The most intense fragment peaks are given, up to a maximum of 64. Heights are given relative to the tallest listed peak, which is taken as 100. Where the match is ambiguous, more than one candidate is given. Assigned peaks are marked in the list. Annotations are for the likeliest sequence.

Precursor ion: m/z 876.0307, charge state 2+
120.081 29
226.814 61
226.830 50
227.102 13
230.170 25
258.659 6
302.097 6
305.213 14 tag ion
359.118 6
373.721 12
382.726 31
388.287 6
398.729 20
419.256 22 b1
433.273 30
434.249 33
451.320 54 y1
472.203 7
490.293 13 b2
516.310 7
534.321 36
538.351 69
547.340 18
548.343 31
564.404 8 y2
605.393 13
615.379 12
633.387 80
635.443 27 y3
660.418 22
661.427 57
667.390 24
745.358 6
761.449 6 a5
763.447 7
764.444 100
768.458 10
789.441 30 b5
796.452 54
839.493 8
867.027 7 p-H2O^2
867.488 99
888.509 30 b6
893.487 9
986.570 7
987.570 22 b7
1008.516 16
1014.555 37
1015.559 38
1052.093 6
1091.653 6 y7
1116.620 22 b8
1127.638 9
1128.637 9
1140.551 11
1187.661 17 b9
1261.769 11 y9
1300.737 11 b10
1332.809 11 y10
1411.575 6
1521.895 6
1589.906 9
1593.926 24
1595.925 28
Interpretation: [+304.2071]-NAGIEVVEALK[+304.2071] 99%
Modified residues: a TMTpro tag on the N-terminus and a TMTpro tag on K11
Chemical formula: C66[13C]14H137N15[15N]4O23
Error: -1.0 ppm
Bond coverage: 9 of 10
Measured neutral mass: 1750.047 Da
Apparently also in the isolation window: [+304.2071]-QTVYAFLGDGEMDEPESK[+304.2071], charge 3, m/z 875.44; its peaks: b2 534.321, y2 538.351, b3 633.387, y3 667.390, y4 764.444, b4 796.452, b5 867.488, y5 893.487, y6 1008.516, b6 1014.555, b7 1127.638

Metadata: The enzyme used for digestion was trypsin. Instrument: Orbitrap Fusion Lumos.